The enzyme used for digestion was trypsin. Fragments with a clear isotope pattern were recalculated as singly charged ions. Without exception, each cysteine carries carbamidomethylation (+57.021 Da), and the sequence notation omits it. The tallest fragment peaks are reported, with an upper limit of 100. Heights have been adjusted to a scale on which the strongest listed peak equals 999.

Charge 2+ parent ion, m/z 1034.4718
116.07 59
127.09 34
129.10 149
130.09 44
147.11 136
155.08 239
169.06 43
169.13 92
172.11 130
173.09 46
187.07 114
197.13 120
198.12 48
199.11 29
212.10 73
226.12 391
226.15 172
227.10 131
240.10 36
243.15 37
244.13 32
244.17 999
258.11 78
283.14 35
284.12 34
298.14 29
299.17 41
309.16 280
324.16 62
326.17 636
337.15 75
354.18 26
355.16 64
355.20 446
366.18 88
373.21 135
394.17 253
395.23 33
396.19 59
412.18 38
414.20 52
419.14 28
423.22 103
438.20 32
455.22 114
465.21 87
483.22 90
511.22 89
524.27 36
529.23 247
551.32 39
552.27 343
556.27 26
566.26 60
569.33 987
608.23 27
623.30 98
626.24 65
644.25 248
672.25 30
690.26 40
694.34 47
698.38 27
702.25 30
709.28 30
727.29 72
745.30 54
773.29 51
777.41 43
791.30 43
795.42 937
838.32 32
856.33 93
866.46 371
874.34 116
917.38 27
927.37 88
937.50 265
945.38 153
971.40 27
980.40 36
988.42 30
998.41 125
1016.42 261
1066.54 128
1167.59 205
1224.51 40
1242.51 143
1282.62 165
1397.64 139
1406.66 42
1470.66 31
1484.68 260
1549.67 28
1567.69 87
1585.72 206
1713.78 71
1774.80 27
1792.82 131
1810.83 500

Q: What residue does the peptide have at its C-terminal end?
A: Residue: lysine (K).

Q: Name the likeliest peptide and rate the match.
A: EGAPGATSDDTEAAPEPVEPK, 0.99

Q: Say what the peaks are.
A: y1 (147.11) | y2 (244.17) | y3 (373.21) | y5 (569.33) | y6 (698.38) | y7 (795.42) | y8 (866.46) | y9 (937.50) | y10 (1066.54) | y11 (1167.59) | y12 (1282.62) | y13 (1397.64) | y14 (1484.68) | y15 (1585.72) | y17 (1713.78) | y18 (1810.83) | b2 (187.07) | b3 (258.11) | b4 (355.16) | b5 (412.18) | b6 (483.22) | y1-H2O (129.10) | y1-NH3 (130.09) | y2-H2O (226.15) | y3-H2O (355.20) | y5-H2O (551.32) | y7-H2O (777.41) | y18-H2O (1792.82) | b2-H2O (169.06) | b3-H2O (240.10) | b4-H2O (337.15) | b5-H2O (394.17) | b6-H2O (465.21) | b7-H2O (566.26) | a6 (455.22) | internal PG-CO (127.09) | internal PG (155.08) | internal PV-CO (169.13) | internal AT (173.09) | internal PV (197.13) | internal PE-CO (199.11) | internal GAP (226.12) | internal PE (227.10) | internal GAPG (283.14) | internal APE (298.14) | internal PEP (324.16) | internal PGATS (414.20) | internal TSDD (419.14) | internal PEPV (423.22) | internal PGATSD (529.23) | internal PEPVE (552.27)

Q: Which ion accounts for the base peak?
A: The m/z 244.17 peak is y2, meaning the last 2 residues (PK), charge 1+.

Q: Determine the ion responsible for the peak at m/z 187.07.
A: What appears at m/z 187.07 is b2, namely the first 2 residues (EG), charge 1+.